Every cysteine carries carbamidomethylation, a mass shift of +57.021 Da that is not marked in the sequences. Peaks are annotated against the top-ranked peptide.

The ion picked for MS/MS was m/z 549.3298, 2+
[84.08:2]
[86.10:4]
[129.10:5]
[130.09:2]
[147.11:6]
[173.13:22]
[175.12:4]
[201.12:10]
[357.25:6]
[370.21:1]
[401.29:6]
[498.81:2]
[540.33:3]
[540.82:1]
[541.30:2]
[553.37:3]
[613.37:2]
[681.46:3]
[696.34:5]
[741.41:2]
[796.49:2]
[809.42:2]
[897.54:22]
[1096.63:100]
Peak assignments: 147.11 = y1 +K, 357.25 = y3 +PI, 553.37 = y5 +PV, 681.46 = y6 +K, 796.49 = y7 +D, 897.54 = y8 +T, 498.81 = y9++ +V, 201.12 = b2 +TV, 741.41 = b7, 129.10 = y1-H2O, 130.09 = y1-NH3, 173.13 = a2, 540.33 = precursor-H2O++, 540.82 = precursor-NH3++, 84.08 = imm. K-NH3, 86.10 = imm. L/I
Peptide: TVTDKPVPIK
Certainty: almost certain, 99%
PTMs: none; Theoretical neutral mass: 1096.6492 Da; Precursor mass error: -3.8 ppm; Backbone bonds with an ion: 7 of 9; Observed mass: 1096.645 Da; Peptide ends: one end was not made by the enzyme; Order not shown by the fragments: P6-V7, P8-I9

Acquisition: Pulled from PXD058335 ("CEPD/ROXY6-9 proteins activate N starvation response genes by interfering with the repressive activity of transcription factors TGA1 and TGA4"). Biological source: Arabidopsis thaliana. The sample: strain: Col-0; material: root; treatment: biotin 150 µM, 1 h; extract: streptavidin pull-down of biotinylated proteins. Enzyme used for proteolysis: trypsin. The mass spectrometer used for acquisition was Q Exactive HF. Fragment m/z values are singly charged equivalents where a charge could be assigned, and as recorded otherwise.